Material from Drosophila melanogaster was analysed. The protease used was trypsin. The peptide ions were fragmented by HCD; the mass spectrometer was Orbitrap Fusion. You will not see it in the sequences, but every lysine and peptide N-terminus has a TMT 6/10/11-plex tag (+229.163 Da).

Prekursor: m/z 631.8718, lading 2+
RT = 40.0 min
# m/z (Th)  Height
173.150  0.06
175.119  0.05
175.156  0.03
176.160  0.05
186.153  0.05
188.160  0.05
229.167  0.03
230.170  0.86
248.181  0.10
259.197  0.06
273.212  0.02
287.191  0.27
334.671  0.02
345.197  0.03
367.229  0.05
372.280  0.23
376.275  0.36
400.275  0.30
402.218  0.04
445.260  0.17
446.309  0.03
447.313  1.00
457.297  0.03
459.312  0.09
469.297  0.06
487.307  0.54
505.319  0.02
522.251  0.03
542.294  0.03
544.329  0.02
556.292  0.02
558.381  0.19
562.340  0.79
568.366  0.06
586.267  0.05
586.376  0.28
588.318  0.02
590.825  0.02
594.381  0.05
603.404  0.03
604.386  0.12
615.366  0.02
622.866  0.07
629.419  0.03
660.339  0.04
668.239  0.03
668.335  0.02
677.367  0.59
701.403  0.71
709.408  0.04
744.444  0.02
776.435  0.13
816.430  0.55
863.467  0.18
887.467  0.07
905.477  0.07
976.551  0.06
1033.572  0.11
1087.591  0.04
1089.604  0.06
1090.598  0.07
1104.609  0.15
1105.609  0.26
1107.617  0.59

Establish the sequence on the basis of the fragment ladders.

A neutral mass of 1261.729 Da follows from the precursor at m/z 631.8718 with charge 2+.

We read the y series from the C-terminus, starting from water plus a proton (19.018):
y1 376.275: +357.257 = K(+229.16)
y2 447.313: +71.038 = A
y3 562.340: +115.027 = D
y4 677.367: +115.027 = D
y5 776.435: +99.068 = V
y6 863.467: +87.032 = S
y7 976.551: +113.084 = L/I
Gap between the last y ion and the whole peptide (MH+): 286.19 = G with the terminal +229.16

b series, read from the N-terminus, beginning at a proton (1.007):
b1 287.191: +286.184 = G with the terminal +229.16
b2 400.275: +113.084 = L/I
b3 487.307: +87.032 = S
b4 586.376: +99.069 = V
b5 701.403: +115.027 = D
b6 816.430: +115.027 = D
b7 887.467: +71.037 = A
Remaining mass between the last b ion and MH+ - H2O: 357.26 = K(+229.16)

The peptide in the match is GLSVDDAK, at 1261.728 Da by calculation. Note that the steps do not separate L from I.

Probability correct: 99%
Fragment matches: 230.170 [tag ion] | 259.197 [a1] | 287.191 [b1] | 372.280 [a2] | 376.275 [y1] | 400.275 [b2] | 447.313 [y2] | 459.312 [a3] | 469.297 [b3-18] | 487.307 [b3] | 544.329 [y3-18] | 558.381 [a4] | 562.340 [y3] | 568.366 [b4-18] | 586.376 [b4] | 622.866 [precursor-18^2] | 660.339 [y4-17] | 677.367 [y4] | 701.403 [b5] | 776.435 [y5] | 816.430 [b6] | 863.467 [y6] | 887.467 [b7] | 976.551 [y7]